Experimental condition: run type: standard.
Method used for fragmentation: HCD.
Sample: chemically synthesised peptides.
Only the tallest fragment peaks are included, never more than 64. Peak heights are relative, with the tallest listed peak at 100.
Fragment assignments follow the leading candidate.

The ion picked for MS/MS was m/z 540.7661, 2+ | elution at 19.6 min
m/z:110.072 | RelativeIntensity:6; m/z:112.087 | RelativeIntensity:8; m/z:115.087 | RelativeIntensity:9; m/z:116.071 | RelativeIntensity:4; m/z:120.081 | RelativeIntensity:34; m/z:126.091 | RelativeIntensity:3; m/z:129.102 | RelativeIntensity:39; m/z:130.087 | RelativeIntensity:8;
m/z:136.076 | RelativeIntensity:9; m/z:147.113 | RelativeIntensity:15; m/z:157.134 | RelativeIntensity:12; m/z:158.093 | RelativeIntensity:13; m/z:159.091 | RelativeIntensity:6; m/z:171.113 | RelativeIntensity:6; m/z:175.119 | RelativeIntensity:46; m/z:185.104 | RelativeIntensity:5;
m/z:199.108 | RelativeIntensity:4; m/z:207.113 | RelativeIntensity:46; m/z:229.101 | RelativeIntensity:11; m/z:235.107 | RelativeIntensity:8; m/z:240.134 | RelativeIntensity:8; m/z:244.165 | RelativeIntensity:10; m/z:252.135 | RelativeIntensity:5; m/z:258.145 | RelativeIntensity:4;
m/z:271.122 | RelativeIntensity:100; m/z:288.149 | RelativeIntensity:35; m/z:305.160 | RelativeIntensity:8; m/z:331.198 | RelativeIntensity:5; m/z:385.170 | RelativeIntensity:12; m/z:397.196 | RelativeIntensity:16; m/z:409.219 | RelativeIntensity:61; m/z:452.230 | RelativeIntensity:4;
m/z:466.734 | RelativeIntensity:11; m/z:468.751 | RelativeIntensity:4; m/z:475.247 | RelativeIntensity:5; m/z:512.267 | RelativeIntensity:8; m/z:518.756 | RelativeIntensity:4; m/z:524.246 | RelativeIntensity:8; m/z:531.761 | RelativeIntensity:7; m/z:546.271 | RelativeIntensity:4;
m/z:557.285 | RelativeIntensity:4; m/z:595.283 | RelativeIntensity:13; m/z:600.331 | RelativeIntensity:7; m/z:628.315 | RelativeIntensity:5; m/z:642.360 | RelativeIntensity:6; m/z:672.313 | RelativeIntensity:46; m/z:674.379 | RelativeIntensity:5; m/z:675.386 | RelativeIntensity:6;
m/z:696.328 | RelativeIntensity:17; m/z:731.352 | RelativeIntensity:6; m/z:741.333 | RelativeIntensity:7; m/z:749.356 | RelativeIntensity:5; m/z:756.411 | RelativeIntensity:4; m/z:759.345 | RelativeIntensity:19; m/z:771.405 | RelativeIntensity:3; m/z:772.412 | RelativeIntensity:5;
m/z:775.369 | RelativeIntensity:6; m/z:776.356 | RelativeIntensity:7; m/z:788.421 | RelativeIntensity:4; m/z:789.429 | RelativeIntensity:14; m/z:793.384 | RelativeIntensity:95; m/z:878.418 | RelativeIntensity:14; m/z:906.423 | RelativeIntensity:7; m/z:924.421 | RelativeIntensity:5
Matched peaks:
- y1 +R, 175.119
- y3 +SF, 409.219
- y4 +D, 524.246
- y5 +A, 595.283
- y6 +T, 696.328
- y7 +P, 793.384
- y7++, 397.196
- y8++ +R, 475.247
- b2 +MR, 288.149
- b5 +PTA, 557.285
- b6 +D, 672.313
- b7 +S, 759.345
- y1-NH3, 158.093
- y2-NH3, 305.160
- y7-H2O, 775.369
- y7-NH3, 776.356
- y8-NH3++, 466.734
- b2-NH3, 271.122
- b7-H2O, 741.333
- a7, 731.352
- precursor-H2O++, 531.761
- PT-CO internal, 171.113
- PT internal, 199.108
- SF-CO internal, 207.113
- SF internal, 235.107
- PTAD internal, 385.170
- Imm-R-NH3, 112.087
- Imm-F, 120.081
Ranked matches:
- MRPTADSFR | 99%
Error: -0.5 ppm
Bonds covered: 8 of 8
Order not shown by the fragments: none